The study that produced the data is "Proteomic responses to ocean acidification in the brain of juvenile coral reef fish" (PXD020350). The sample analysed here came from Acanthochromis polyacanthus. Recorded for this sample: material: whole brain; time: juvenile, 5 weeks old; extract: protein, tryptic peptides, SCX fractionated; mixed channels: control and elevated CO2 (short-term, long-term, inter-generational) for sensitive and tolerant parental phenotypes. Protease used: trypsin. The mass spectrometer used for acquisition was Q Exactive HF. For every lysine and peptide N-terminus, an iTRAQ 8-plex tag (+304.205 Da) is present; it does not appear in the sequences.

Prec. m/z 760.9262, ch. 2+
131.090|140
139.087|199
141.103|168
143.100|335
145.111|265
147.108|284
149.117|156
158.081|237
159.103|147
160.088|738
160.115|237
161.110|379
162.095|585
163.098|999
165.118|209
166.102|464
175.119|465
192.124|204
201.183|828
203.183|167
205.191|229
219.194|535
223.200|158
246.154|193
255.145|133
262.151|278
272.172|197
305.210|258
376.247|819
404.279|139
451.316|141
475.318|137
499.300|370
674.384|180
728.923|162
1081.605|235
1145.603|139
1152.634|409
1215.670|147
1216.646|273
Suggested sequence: ATVLAM[+15.9949]DQVPR 85%
Modified residues: oxidation on M6
Molecular formula: C58[13C]7H113N18[15N]O20S
Monoisotopic mass: 1519.8335 Da
Precursor error: +2.8 ppm
Backbone bonds with an ion: 4 of 10
Protein match: NAD(P) transhydrogenase, mitochondrial (A0A3Q1H1D4)
Residues the ladder does not order: T2-D7, Q8-V9
Assignments:
- 175.119: y1
- 272.172: y2
- 499.300: y4
- 1145.603: y10
- 376.247: b1
- 255.145: y2-NH3
- 1081.605: y10-CH4SO
- 728.923: prec-CH4SO++